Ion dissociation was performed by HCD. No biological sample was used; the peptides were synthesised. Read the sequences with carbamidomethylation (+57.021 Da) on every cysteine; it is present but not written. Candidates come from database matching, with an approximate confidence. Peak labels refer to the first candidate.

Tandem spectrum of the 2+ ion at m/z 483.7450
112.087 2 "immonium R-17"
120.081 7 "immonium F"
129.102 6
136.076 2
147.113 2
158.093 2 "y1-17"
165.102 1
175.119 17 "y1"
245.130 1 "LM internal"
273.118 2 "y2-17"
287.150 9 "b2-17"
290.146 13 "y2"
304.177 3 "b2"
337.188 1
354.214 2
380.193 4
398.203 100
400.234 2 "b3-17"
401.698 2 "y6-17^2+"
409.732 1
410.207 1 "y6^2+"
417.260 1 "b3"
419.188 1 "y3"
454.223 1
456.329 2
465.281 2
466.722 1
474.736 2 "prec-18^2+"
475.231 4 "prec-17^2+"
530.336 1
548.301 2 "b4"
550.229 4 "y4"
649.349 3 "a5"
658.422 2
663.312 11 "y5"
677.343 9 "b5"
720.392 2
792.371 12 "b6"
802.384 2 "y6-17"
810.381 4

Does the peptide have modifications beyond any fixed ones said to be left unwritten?
None.

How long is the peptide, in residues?
Peptide length = 7 residues.

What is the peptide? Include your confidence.
FRLMEDR
Match probability: 0.99

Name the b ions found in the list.
b2, b3, b4, b5 and b6.

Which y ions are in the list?
y1, y2, y3, y4, y5 and y6.